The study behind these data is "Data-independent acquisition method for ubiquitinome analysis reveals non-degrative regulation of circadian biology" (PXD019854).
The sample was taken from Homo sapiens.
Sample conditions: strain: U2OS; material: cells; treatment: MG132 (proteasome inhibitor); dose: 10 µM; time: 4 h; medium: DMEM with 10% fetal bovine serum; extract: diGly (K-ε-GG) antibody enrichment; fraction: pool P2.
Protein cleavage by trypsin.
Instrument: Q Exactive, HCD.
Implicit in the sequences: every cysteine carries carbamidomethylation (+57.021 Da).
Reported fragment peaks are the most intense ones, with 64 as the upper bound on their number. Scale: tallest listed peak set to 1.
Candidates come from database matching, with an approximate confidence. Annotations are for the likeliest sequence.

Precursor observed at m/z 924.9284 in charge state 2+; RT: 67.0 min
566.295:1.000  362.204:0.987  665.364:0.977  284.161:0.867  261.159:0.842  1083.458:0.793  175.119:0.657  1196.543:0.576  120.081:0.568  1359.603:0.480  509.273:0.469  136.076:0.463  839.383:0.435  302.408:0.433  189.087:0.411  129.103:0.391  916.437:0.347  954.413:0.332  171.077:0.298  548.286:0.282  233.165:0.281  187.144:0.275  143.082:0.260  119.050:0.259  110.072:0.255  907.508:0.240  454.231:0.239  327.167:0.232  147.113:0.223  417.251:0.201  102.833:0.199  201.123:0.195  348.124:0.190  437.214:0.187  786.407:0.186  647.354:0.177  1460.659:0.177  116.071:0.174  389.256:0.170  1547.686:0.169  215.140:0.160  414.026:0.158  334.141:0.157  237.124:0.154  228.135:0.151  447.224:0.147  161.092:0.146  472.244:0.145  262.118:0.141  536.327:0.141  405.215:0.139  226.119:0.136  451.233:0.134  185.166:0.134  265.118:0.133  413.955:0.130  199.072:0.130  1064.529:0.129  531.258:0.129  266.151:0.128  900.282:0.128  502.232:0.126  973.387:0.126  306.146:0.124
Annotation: 120.08 F immonium, 136.08 Y immonium, 161.09 a2, 171.08 b2-H2O, 175.12 y1, 189.09 b2, 284.16 b3-H2O, 437.21 y3, 472.24 b5-H2O, 839.38 y5, 954.41 y6, 1083.46 y7, 1196.54 y8, 1359.60 y9, 1460.66 y10, 1547.69 y11
Assignment: STLSTYLEDCK[+114.0429]FDR (near certain, 99%)
Modifications: a diglycine remnant of ubiquitin on K11 | Formula: C78H121N21O29S | Mass error: +3.4 ppm | Matched intensity: 35% | Backbone bonds with an ion: 10 of 13 | From protein: COMM domain-containing protein 3 (COMMD3, Q9UBI1) | Residues: 81-94 | Species: Homo sapiens